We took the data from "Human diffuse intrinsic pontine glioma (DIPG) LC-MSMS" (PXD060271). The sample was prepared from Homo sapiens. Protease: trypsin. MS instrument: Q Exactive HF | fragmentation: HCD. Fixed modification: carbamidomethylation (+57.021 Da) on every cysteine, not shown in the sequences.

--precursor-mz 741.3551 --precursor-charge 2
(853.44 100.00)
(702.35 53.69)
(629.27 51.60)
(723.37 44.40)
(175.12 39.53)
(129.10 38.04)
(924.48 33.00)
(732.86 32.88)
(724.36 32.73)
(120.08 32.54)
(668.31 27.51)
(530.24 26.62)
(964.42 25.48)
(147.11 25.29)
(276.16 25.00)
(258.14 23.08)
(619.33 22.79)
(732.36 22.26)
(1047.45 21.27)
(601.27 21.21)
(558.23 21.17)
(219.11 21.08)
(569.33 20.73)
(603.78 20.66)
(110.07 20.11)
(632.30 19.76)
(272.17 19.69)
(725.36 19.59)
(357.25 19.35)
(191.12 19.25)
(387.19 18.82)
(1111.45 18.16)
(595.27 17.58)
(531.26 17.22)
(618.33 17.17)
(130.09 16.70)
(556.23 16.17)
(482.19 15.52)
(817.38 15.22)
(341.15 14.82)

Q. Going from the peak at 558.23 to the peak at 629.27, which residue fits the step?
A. Observed difference: 71.04. Matching residue: alanine (A). Residue mass: 71.04.

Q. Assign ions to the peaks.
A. immonium H 110.07, immonium F 120.08, y1-H2O 129.10, y1-NH3 130.09, y1 147.11, a2 191.12, b2 219.11, y2-H2O 258.14, y2 276.16, y3-H2O 387.19, a5 530.24, b5 558.23, a6 601.27, b11++ 603.78, y5 619.33, b6 629.27, y11++ 632.30, y7 853.44, y8 924.48, b9 964.42

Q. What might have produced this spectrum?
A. FASDHAPHTLEEK (prob. 99%)

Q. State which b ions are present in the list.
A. b2, b5, b6, b9 and b11.